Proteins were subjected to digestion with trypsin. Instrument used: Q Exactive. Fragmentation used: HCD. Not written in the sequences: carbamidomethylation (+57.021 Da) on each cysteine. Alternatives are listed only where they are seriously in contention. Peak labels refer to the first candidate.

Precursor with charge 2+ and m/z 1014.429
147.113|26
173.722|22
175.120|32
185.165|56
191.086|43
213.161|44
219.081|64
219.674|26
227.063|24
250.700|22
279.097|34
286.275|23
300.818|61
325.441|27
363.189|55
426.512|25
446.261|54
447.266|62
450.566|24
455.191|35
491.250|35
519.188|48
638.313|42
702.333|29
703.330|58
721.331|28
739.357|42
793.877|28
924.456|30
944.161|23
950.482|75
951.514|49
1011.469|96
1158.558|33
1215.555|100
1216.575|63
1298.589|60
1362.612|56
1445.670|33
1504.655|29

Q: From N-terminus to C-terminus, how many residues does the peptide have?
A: Number of residues: 18.

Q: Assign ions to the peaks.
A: 147.113: y1 +K; 363.189: y3 +SE; 491.250: y4 +Q; 638.313: y5 +F; 739.357: y6 +T; 924.456: y8 +NA; 1011.469: y9 +S; 1158.558: y10 +F; 1215.555: y11 +G; 1362.612: y12 +M[Oxidation]; 219.081: b2 +M[Oxidation]A; 519.188: b5 +GNE; 1445.670: y13-CH4SO; 455.191: b5-CH4SO; 191.086: a2

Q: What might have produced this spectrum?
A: M[Oxidation]AGNEFM[Oxidation]GFSNATFQSEK (firm)

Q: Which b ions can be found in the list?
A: b2 and b5.

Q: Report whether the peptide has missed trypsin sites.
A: No, none.